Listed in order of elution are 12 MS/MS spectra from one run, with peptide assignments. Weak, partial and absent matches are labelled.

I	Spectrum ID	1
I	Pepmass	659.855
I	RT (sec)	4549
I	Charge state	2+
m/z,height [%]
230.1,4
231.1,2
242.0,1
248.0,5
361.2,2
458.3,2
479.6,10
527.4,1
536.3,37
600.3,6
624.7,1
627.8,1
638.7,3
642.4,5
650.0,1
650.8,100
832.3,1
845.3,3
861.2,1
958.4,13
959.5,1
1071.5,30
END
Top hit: [+229.1629]-EVSGNELIQT
Reliability: 0.90
Bond coverage: 3 of 9
Neutral mass: 1317.695 Da
Cleavage: one end was not made by the enzyme
Residues whose order the peaks leave open: E1-E6, Q9-T10
What each peak is: 650.8 precursor-H2O++, 1071.5 b8, 958.4 b7, 248.0 y2, 230.1 y2-H2O, 845.3 b6, 361.2 y3, 959.5 b7 M+1

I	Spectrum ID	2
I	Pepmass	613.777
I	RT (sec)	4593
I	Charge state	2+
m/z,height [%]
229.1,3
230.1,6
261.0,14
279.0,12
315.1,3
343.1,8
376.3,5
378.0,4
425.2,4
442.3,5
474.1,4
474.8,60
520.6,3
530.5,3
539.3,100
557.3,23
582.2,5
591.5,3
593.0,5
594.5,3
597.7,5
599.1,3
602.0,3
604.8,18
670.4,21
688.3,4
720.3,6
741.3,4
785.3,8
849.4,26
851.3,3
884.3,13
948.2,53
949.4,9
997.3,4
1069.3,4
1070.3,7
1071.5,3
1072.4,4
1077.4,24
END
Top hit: [+229.1629]-MTEEEVEM
Reliability: 0.99
Bond coverage: 4 of 7
Neutral mass: 1225.539 Da
Cleavage: one end was not made by the enzyme
Residues whose order the peaks leave open: M1-E4
What each peak is: 948.2 b6, 849.4 b5, 1077.4 b7, 604.8 precursor-H2O++, 261.0 y2-H2O, 279.0 y2, 949.4 b6 M+1, 720.3 b4, 378.0 y3

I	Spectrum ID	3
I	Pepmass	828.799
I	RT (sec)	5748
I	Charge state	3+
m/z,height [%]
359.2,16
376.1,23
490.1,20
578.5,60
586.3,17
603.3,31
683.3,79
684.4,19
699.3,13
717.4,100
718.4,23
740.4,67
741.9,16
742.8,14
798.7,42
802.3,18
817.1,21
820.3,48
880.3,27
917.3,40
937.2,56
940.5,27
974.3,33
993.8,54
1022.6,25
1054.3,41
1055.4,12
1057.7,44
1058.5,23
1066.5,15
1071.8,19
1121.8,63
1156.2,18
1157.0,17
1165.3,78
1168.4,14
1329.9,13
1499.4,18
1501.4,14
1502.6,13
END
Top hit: [+229.1629]-IINEVK[+229.1629]PTEIYNLGAQSH
Reliability: 0.99
Bond coverage: 11 of 17
Neutral mass: 2483.375 Da
Cleavage: one end was not made by the enzyme
Residues whose order the peaks leave open: I2-E4, V5-K6, P7-E9, G14-A15
What each peak is: 1165.3 b17++, 1121.8 b16++, 578.5 b6++, 937.2 b12++, 993.8 b13++, 1057.7 b15++, 798.7 b10++, 880.3 b11++, 1071.8 y17++, 1156.2 b17-H2O++, 741.9 b9++, 1329.9 y12, 699.3 b4

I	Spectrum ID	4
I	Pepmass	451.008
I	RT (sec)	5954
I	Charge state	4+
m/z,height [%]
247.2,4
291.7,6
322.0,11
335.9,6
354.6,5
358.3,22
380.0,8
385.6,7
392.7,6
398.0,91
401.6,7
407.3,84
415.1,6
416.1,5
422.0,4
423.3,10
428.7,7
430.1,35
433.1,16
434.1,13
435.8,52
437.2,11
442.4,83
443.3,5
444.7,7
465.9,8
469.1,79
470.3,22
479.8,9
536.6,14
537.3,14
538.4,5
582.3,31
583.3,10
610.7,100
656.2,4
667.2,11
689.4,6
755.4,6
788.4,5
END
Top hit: [+229.1629]-LVEHLHNFIFFR
Reliability: 0.98
Bond coverage: 6 of 11
Neutral mass: 1800.003 Da
Residues whose order the peaks leave open: L1-V2, E3-H6, F11-R12
What each peak is: 610.7 b8++, 407.3 b8+++, 442.4 b2, 469.1 y3, 582.3 y4, 470.3 y3 M+1, 358.3 b7+++, 536.6 b7++, 322.0 y2, 667.2 b9++, 583.3 y4 M+1, 479.8 b6++, 291.7 y4++, 443.3 b2 M+1

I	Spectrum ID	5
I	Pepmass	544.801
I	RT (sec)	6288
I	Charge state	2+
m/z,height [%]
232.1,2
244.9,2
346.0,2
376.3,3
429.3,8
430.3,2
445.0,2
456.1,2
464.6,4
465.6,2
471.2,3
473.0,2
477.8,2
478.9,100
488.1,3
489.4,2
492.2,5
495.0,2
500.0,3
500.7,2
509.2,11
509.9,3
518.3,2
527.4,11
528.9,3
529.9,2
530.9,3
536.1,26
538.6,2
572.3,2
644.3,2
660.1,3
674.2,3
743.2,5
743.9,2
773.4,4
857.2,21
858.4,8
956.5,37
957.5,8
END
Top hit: [+229.1629]-IWDVNVN
Reliability: 0.98
Bond coverage: 4 of 6
Neutral mass: 1087.587 Da
Cleavage: one end was not made by the enzyme
Residues whose order the peaks leave open: I1-D3
What each peak is: 956.5 b6, 857.2 b5, 858.4 b5 M+1, 957.5 b6 M+1, 743.2 b4, 346.0 y3, 232.1 y2, 445.0 y4

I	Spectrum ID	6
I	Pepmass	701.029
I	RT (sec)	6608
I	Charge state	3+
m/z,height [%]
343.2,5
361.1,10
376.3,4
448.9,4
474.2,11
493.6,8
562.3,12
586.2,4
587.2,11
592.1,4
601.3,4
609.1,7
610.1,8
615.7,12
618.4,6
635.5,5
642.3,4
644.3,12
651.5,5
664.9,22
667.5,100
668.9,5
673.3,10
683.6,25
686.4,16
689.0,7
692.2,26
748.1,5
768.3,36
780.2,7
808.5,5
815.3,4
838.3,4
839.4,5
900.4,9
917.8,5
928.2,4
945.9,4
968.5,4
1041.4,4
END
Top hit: [+229.1629]-EK[+229.1629]PYFPIPEDC[+57.0215]TF
Reliability: 0.99
Bond coverage: 3 of 12
Neutral mass: 2100.065 Da
Cleavage: one end was not made by the enzyme
Residues whose order the peaks leave open: E1-F5, P6-I7, P8-T12
What each peak is: 667.5 b7++, 768.3 y6, 562.3 b5++, 968.5 b12++

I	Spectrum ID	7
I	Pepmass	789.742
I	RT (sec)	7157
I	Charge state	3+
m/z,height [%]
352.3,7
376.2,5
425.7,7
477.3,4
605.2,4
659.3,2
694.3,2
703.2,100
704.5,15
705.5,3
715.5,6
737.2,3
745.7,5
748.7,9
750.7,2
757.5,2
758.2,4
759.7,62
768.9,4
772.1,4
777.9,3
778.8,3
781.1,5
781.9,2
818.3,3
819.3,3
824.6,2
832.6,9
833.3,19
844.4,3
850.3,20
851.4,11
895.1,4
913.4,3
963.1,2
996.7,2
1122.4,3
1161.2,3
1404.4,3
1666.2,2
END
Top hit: [+229.1629]-DQMTIDDLNEIFPETK[+229.1629]
Reliability: 0.99
Bond coverage: 6 of 15
Neutral mass: 2366.204 Da
Cleavage: one end was not made by the enzyme
Residues whose order the peaks leave open: D1-I5, D6-E10, P13-E14
What each peak is: 703.2 y4 or b10++, 759.7 b11++, 850.3 y5, 833.3 y5-NH3 or b12++, 851.4 y5 M+1, 352.3 y4++, 425.7 y5++, 376.2 y1, 477.3 y2, 818.3 b5, 1404.4 b10, 996.7 b15++

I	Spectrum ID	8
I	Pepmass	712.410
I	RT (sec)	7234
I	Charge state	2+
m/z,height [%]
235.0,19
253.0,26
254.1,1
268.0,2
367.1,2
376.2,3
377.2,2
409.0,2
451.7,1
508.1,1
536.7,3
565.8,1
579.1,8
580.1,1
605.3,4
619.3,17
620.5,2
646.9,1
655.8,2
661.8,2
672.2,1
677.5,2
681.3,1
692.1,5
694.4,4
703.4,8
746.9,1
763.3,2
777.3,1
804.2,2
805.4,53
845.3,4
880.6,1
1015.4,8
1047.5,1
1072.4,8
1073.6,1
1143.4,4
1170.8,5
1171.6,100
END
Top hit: [+229.1629]-FSDLIPIGVPH
Reliability: 0.99
Bond coverage: 6 of 10
Neutral mass: 1422.805 Da
Cleavage: one end was not made by the enzyme
Residues whose order the peaks leave open: F1-D3, P6-I7, P10-H11
What each peak is: 1171.6 b9, 805.4 b5, 253.0 y2, 235.0 y2-H2O, 619.3 y6, 703.4 precursor-H2O++, 579.1 b3, 1015.4 b7, 1072.4 b8, 692.1 b4, 845.3 y8, 1143.4 a9, 409.0 y4, 580.1 b3 M+1, 1073.6 b8 M+1

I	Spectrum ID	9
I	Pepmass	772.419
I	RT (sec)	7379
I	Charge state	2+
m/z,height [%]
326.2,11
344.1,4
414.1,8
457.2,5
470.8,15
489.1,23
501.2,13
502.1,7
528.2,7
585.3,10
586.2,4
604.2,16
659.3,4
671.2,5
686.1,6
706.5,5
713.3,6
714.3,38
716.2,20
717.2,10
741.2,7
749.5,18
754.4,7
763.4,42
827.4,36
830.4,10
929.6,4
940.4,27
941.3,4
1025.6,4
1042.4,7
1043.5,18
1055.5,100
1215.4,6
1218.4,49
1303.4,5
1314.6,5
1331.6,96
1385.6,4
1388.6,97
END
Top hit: [+229.1629]-NLQELLDYIGH
Reliability: 0.70
Lower-ranked matches: [+229.1629]-NLQEILDYIGH (confidence 0.30)
The sequence fits with Ile and with Leu.
Neutral mass: 1542.823 Da
What each peak is (best match): 1055.5 b7, 1388.6 b10, 1331.6 b9, 1218.4 b8, 763.4 precursor-H2O++, 714.3 b4, 827.4 b5, 940.4 b6, 489.1 y4, 604.2 y5, 326.2 y3, 717.2 y6, 830.4 y7, 585.3 b3, 1314.6 b9-NH3, 457.2 b2, 344.1 b1

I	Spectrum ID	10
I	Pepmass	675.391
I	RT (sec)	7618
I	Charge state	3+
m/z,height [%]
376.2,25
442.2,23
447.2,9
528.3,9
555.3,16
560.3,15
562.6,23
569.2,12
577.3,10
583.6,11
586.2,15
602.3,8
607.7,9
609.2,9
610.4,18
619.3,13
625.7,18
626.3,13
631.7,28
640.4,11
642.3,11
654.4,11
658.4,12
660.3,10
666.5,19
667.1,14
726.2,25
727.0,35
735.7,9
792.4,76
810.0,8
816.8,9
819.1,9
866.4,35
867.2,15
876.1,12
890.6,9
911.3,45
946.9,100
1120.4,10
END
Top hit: [+229.1629]-LQNQLQTDLSVIPVIN
Reliability: 0.60
Neutral mass: 2023.151 Da
What each peak is: 946.9 b15++, 792.4 b12++, 442.2 y4, 555.3 y5, 586.2 b8++, 642.3 b9++, 654.4 y6, 735.7 b11++

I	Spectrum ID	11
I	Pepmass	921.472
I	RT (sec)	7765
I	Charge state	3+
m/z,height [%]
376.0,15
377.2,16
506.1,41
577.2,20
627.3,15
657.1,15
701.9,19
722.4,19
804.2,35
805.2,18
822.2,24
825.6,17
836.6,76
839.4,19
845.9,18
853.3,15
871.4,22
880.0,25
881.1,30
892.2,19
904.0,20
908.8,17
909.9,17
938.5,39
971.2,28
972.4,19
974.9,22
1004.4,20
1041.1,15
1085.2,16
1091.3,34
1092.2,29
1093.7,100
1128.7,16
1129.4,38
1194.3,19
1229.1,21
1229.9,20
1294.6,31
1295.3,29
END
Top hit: [+229.1629]-VAPNDLVFDGWDISSLNLAEAMR
Reliability: 0.90
Bond coverage: 10 of 22
Neutral mass: 2761.394 Da
Cleavage: one end was not made by the enzyme
Residues whose order the peaks leave open: V1-V7, F8-W11, D12-I13, S15-L16, N17-L18
What each peak is: 1093.7 b18++, 836.6 b13++, 506.1 y4, 938.5 b7, 1129.4 b19++, 804.2 y7, 1091.3 y10, 1294.6 b22++, 1092.2 y10 M+1, 880.0 b14++, 1229.1 b21++, 1004.4 y9, 577.2 y5, 904.0 y16-H2O++, 722.4 b11++, 839.4 y15++ or b6, 805.2 y7 M+1, 377.2 y3

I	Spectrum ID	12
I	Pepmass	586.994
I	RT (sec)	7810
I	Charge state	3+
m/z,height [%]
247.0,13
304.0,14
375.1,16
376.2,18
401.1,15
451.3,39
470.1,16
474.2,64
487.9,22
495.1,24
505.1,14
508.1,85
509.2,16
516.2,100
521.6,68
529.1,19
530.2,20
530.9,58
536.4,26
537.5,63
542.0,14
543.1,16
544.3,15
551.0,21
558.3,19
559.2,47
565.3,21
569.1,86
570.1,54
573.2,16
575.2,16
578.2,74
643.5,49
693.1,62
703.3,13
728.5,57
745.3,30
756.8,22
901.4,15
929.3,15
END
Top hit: [+229.1629]-IPNIYAIGDVVAGPM
Reliability: 0.90
Bond coverage: 8 of 14
Neutral mass: 1757.960 Da
Cleavage: one end was not made by the enzyme
Residues whose order the peaks leave open: I1-Y5, G8-D9, P14-M15
What each peak is: 508.1 b7++, 474.2 y5, 693.1 b11++, 728.5 b12++, 643.5 b10++, 745.3 y8, 536.4 b8++ or b3-H2O, 756.8 b13++, 573.2 y6, 375.1 y4, 929.3 y10, 901.4 b6, 304.0 y3, 247.0 y2

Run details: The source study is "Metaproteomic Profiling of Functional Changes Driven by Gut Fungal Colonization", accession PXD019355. Sampled organism(s): Mus musculus. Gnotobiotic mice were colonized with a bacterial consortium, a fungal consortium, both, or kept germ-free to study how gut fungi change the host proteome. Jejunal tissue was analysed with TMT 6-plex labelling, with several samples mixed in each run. Recorded for this sample: material: jejunal tissue. Proteolysis was carried out with trypsin. Instrument: Orbitrap Fusion Lumos, CID. Fragment tolerance: 0.5 m/z.